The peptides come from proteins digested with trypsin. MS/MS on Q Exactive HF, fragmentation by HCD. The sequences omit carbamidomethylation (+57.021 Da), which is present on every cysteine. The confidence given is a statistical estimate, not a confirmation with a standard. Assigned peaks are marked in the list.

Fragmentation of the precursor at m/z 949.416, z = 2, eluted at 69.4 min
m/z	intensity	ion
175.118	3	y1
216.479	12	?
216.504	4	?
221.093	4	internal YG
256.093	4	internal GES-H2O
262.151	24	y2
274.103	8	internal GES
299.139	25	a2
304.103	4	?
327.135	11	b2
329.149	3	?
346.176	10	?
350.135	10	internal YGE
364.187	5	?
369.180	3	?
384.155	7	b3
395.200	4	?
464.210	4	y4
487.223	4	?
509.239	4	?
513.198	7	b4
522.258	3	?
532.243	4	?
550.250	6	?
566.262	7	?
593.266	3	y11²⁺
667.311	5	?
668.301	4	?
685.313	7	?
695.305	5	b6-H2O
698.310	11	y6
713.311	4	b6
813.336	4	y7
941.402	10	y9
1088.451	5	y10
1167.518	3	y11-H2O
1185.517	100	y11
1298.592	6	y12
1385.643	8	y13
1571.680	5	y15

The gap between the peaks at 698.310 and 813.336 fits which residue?
Between the peaks lies a gap of 115.026, matching aspartate (D), for which the residue mass is 115.027.

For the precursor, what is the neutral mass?
M = (m/z − 1.00728) × 2 = 1896.817 Da.

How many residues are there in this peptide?
Its length is 17 residues.

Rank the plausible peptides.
{"YYGESLPFGADSFSDSR": 0.99}

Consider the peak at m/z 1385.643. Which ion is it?
m/z 1385.643 corresponds to y13, i.e. the last 13 residues (SLPFGADSFSDSR), charge 1+.

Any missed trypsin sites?
Missed cleavages: none.

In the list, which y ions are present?
y1, y2, y4, y6, y7, y9, y10, y11, y12, y13 and y15.

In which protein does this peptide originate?
Lysosomal Pro-X carboxypeptidase (PRCP, Q2TA14), residues 126 to 142.